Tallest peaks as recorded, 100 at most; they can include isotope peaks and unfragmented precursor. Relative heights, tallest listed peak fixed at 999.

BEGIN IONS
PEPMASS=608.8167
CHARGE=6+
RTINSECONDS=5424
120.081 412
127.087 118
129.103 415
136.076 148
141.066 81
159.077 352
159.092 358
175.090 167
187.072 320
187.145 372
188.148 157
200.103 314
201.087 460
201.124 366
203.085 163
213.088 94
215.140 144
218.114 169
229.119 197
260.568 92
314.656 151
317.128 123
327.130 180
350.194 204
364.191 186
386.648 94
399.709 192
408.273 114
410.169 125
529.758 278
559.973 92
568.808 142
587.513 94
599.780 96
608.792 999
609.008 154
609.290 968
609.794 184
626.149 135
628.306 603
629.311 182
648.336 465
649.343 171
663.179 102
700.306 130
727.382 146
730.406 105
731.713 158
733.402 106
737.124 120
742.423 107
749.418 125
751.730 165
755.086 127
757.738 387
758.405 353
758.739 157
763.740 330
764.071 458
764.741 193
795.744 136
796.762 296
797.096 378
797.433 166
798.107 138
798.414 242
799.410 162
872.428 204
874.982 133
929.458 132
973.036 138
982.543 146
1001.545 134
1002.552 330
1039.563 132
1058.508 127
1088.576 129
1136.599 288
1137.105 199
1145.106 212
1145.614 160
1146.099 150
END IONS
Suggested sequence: DAAKNQVAMNPTNTVFDAKRLIGRRFDDAVVQS
How sure: 60%
Other contenders: other (confidence 40%)
Neutral mass: 3646.857 Da
Assigned peaks: 187.072: b(2) +DA | 628.306: b(6) | 314.656: b(6) 2+ | 727.382: b(7) +V | 364.191: b(7) 2+ | 798.414: b(8) +A | 399.709: b(8) 2+ | 929.458: b(9) +M | 159.077: a(2) | 317.128: internal-AMN | 120.081: immonium F | 629.311: b(6) isotope | 799.410: b(8) isotope

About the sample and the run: The peptides come from proteins digested with Asp-N. Tandem mass spectra were obtained on Orbitrap Exploris 480 by means of HCD fragmentation.